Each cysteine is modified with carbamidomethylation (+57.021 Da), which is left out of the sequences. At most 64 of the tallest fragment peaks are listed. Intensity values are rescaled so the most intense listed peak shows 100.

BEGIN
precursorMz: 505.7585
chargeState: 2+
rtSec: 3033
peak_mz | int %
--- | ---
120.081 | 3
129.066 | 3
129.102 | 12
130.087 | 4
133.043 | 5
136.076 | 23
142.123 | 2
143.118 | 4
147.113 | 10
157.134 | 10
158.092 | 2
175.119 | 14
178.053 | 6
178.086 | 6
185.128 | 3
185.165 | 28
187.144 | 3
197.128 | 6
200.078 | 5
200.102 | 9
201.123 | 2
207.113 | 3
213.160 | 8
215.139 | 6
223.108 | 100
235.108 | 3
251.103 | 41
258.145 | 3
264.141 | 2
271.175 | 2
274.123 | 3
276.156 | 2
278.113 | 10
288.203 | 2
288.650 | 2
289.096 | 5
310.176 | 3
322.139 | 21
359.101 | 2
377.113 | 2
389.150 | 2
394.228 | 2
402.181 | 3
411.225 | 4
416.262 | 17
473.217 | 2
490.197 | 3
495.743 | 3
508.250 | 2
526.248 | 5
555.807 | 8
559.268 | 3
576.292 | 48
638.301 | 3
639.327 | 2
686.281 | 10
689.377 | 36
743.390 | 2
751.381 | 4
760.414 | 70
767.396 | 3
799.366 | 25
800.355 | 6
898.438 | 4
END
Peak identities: 175.119 (y1 +R) | 288.203 (y2 +I) | 416.262 (y4 +GA) | 576.292 (y5 +C) | 288.650 (y5 2+) | 689.377 (y6 +L) | 760.414 (y7 +A) | 251.103 (b2 +SY) | 322.139 (b3 +A) | 158.092 (y1-NH3) | 271.175 (y2-NH3) | 559.268 (y5-NH3) | 743.390 (y7-NH3) | 223.108 (a2) | 129.066 (int. GA) | 157.134 (int. AL-CO) | 185.128 (int. AL) | 207.113 (int. YA-CO) | 235.108 (int. YA) | 274.123 (int. LC) | 289.096 (int. CGA) | 402.181 (int. ALCG) | 133.043 (immonium C(cam)) | 136.076 (immonium Y)
Proposed peptide: SYALCGAIR (firm)
PTMs: only the fixed ones
Formula: C43H71N13O13S
Calculated mass: 1009.5015 Da
Precursor error: +0.9 ppm
Bond coverage: 6 of 8

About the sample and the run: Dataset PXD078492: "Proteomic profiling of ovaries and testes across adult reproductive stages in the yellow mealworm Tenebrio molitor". Sample from Tenebrio molitor. The sample: material: ovary; time: 1 days post-eclosion. For digestion, trypsin was used. Fragment spectra were generated by HCD and measured on Q Exactive HF.